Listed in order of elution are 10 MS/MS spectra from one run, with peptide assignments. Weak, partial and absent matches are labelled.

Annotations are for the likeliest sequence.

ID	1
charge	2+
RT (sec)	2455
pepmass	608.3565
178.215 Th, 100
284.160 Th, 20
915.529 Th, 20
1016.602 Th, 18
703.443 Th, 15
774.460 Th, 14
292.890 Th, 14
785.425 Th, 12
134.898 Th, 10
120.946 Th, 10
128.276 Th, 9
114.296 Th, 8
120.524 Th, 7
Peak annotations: y7 (703.443); y8 (774.460); y9 (1016.602)
Assignment: AQK[GG]AVASLSVK (fairly high, 90%)
Modifications: a diglycine remnant of ubiquitin on K3 | Explained intensity: 19% | Backbone bonds with an ion: 3 of 10 | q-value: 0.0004 | Measured neutral mass: 1214.698 Da

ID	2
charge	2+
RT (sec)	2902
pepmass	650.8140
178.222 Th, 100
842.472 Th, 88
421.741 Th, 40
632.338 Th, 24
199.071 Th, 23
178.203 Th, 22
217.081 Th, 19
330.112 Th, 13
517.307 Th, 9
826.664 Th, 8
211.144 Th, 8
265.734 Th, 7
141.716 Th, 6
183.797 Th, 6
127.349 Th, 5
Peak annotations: internal SE-H2O (199.071); internal PL (211.144); internal SE (217.081); b3 (330.112); y6^2+ (421.741); y3 (517.307); y4 (632.338); y6 (842.472)
Assignment: [Gln->pyro-Glu]-QMSEPLDQK[GG]K (medium, 80%); or [Gln->pyro-Glu]-QMSEPLDQKK[GG] (very low, 10%)
Measured neutral mass: 1299.613 Da

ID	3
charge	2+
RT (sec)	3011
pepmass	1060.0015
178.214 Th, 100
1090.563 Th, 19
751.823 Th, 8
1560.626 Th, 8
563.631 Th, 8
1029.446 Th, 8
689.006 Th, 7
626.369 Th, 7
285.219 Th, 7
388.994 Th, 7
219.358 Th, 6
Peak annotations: b9 (1029.446); y9 (1090.563)
Assignment: EFHLNESGDPSSK[GG]STEIK (low, 45%); or EFHLNESGDPSSKSTEIK[GG] (very low, 10%); or none of these (low, 45%)
Measured neutral mass: 2117.988 Da

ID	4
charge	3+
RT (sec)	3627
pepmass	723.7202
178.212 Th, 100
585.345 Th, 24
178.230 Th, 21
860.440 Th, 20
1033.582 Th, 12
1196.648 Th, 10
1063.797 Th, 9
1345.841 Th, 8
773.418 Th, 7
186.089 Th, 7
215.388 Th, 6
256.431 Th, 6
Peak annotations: y4 (585.345); y6 (773.418); y7 (860.440); b10 (1033.582); b11 (1196.648)
Assignment: VKPQPPLSDAYLSGMPAK[GG]R (fairly high, 90%)
Modifications: a diglycine remnant of ubiquitin on K18 | Explained intensity: 32% | Backbone bonds with an ion: 5 of 18 | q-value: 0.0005 | Measured neutral mass: 2168.139 Da

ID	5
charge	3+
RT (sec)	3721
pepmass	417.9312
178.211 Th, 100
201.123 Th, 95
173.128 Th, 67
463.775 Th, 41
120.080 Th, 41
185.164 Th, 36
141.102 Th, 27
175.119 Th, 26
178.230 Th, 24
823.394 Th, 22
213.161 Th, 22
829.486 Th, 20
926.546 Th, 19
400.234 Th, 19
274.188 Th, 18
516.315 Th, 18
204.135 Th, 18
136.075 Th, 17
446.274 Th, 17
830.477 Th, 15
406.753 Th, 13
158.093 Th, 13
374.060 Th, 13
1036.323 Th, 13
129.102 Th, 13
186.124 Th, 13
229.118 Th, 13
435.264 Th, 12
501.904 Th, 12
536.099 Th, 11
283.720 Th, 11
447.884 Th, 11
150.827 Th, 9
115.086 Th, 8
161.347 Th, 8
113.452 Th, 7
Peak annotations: y1-NH3 (158.093); y1 (175.119); a2 (185.164); b2 (213.161); y2 (274.188); y7^2+ (463.775); y4 (516.315); y6 (829.486); y7 (926.546)
Assignment: VLLPAK[GG]LEVR (high, 99%)
Modifications: a diglycine remnant of ubiquitin on K6 | Explained intensity: 25% | Backbone bonds with an ion: 6 of 9 | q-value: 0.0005 | Measured neutral mass: 1250.772 Da

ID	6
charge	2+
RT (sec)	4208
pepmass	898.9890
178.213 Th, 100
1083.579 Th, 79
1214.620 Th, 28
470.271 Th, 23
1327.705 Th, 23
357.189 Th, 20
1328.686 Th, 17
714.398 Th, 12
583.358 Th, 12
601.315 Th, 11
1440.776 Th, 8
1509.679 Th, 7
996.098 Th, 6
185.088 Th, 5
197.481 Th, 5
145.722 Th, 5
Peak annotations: b3 (357.189); b4 (470.271); b5 (583.358); b6 (714.398); y10 (1083.579); y11 (1214.620); y12 (1327.705)
Assignment: GGK[GG]IIMPPSALDQLSR (fairly high, 90%)
Modifications: a diglycine remnant of ubiquitin on K3 | Explained intensity: 54% | Backbone bonds with an ion: 4 of 15 | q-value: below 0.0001 | Measured neutral mass: 1795.963 Da

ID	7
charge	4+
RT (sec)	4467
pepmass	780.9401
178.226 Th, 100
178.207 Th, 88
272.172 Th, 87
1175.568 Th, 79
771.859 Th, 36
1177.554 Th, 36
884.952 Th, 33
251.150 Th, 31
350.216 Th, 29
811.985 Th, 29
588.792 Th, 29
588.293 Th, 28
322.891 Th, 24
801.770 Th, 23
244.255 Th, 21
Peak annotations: b2 (251.150); b3 (350.216); y10^2+ (588.293); y10^2+ isotope (588.792); b13^2+ (811.985); y10 (1175.568)
Assignment: IHVILAQK[GG]LQHINPLLPAC[Carbamidomethyl]LNKEESK (low, 60%); or none of these (low, 40%)
Measured neutral mass: 3119.731 Da

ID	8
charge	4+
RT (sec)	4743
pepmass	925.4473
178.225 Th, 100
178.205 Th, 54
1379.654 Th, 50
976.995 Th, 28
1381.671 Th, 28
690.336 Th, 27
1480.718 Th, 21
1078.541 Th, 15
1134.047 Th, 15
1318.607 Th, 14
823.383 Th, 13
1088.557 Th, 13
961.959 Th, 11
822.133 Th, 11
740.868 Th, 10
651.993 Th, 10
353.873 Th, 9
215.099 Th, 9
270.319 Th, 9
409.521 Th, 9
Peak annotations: y12^2+ (690.336); y13^2+ (740.868); y17^2+ (976.995); y9-H2O (1078.541); b11 (1318.607); y12 (1379.654); y13 (1480.718)
Assignment: EVSK[GG]SNVVDDMVQSNPVLYTPGEEPDHC[Carbamidomethyl]VVIK (low, 60%); or none of these (low, 40%)
Measured neutral mass: 3697.760 Da

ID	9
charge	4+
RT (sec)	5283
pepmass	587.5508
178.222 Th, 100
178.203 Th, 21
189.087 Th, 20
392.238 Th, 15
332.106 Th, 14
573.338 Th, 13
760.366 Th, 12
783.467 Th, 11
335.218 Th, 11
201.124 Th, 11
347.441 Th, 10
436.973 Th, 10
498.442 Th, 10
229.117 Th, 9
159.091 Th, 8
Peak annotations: imm. W (159.091); a2 (189.087); b3 (332.106); y6^2+ (392.238); y4 (573.338); y6 (783.467)
Assignment: SEDISKFDWLDLDPLSK[GG]PK (low, 50%); or SEDISKFDWLDLDPLSKPK[GG] (very low, 10%); or none of these (low, 40%)
Measured neutral mass: 2346.174 Da

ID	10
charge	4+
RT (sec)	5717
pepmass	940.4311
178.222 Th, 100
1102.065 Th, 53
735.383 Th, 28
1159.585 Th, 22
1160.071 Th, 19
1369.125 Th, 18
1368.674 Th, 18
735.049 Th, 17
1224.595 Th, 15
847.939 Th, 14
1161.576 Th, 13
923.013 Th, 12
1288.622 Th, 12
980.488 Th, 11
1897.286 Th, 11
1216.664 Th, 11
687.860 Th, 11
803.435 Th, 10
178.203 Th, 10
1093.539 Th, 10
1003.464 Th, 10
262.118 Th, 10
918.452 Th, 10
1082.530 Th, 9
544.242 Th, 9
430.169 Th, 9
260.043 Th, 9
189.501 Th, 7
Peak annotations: b4-H2O (430.169); b5-NH3 (544.242); y10^2+ (687.860); y17^3+ (735.049); y17^3+ isotope (735.383); y6 (803.435); y7 (918.452); y17-NH3^2+ (1093.539); y17^2+ (1102.065); y18^2+ (1159.585); y20^2+ (1288.622)
Assignment: ADFNLADFEC[Carbamidomethyl]EEDPFDNLELK[GG]TIDEKEELR (low, 60%); or none of these (low, 40%)
Measured neutral mass: 3757.695 Da

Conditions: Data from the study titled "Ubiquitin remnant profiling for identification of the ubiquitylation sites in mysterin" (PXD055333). Organism of origin: Homo sapiens. Sample details: strain: HEK293T; material: cells; genotype: mysterin RZ finger mutant (H4509A) overexpression; extract: K-ε-GG ubiquitin remnant peptide enrichment. Protease: trypsin. The peptide ions were fragmented by HCD; the mass spectrometer was Orbitrap Fusion Lumos.